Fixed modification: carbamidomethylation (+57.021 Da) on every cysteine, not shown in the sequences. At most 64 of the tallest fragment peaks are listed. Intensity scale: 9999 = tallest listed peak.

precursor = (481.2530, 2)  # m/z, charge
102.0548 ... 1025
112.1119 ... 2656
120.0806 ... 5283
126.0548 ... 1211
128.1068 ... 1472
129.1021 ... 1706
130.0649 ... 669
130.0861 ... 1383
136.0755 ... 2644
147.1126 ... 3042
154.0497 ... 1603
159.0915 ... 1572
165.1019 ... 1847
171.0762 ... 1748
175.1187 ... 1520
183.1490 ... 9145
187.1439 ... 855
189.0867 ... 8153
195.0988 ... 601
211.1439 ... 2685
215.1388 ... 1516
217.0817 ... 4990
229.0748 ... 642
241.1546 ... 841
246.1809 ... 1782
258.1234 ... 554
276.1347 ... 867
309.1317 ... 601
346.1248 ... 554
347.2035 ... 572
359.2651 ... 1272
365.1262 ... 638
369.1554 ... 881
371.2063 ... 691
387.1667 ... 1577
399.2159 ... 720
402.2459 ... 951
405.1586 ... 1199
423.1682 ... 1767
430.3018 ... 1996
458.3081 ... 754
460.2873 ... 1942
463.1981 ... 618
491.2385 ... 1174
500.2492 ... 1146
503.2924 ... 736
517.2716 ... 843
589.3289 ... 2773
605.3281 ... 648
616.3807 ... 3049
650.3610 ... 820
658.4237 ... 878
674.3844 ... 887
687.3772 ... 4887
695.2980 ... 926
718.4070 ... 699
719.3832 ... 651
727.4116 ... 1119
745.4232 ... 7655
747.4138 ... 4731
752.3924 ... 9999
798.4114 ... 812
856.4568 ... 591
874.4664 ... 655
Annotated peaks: 147.11 y1 | 246.18 y2 | 359.27 y3 | 430.30 y4 | 616.38 y5 | 745.42 y6 | 874.47 y7 | 217.08 b2 | 346.12 b3 | 129.10 y1-H2O | 130.09 y1-NH3 | 727.41 y6-H2O | 856.46 y7-H2O | 189.09 a2 | 369.16 EWA-H2O internal | 371.21 WAL internal | 387.17 EWA internal | 500.25 EWAL internal | 102.05 imm E | 159.09 imm W
Best candidate: SEEWALVK
Conf.: 0.99
Modifications: none | Chemical formula: C44H68N10O14 | Share of listed intensity explained: 36% | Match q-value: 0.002 | Measured neutral mass: 960.491 Da | Order taken from the database: none

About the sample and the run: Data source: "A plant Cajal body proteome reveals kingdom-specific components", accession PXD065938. Species sampled: Nicotiana benthamiana. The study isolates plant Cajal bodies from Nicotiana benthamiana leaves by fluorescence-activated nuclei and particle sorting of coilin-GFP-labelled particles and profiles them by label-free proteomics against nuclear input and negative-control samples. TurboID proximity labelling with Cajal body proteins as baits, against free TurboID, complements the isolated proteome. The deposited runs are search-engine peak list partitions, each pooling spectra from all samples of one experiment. The digesting enzyme was trypsin. Fragment m/z values are singly charged equivalents where a charge could be assigned, and as recorded otherwise.